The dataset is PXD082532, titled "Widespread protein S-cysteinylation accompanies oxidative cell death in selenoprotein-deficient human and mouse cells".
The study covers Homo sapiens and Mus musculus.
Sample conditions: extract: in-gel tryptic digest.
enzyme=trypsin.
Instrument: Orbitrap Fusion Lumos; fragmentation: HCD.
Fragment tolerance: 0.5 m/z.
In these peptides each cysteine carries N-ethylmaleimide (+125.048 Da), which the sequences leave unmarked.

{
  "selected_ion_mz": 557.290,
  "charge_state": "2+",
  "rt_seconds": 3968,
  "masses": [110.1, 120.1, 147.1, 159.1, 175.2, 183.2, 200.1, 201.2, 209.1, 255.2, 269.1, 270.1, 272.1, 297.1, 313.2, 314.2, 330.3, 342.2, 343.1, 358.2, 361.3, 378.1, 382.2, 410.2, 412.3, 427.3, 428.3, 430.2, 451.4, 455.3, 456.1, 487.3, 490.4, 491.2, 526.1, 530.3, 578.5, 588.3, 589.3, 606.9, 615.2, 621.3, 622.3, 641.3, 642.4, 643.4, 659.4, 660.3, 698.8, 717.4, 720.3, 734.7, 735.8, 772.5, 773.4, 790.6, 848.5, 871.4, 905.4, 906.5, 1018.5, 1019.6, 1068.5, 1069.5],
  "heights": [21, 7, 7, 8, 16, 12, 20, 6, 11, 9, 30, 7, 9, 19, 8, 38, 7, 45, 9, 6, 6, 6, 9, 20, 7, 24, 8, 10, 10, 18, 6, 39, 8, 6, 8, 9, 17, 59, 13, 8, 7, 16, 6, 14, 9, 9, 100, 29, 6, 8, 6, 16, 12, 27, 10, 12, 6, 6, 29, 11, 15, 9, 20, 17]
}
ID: CLIATGGTPR 0.99
Modified residues: only the fixed ones
Chemical formula: C47H80N14O15S
Calculated mass: 1112.5648 Da
Matched intensity: 47%
Backbone bonds with an ion: 7 of 9
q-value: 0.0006
Measured neutral mass: 1112.565 Da
Residues whose order the peaks leave open: C1-L2, G7-T8
Identified fragments:
m/z 175.2: y1
m/z 255.2: y2-NH3
m/z 272.1: y2
m/z 314.2: a2
m/z 330.3: y7^2
m/z 342.2: b2
m/z 412.3: y4-H2O
m/z 427.3: a3
m/z 430.2: y4
m/z 455.3: b3
m/z 456.1: b3+i
m/z 487.3: y5
m/z 588.3: y6
m/z 589.3: y6+i
m/z 659.4: y7
m/z 660.3: y7+i
m/z 772.5: y8
m/z 773.4: y8+i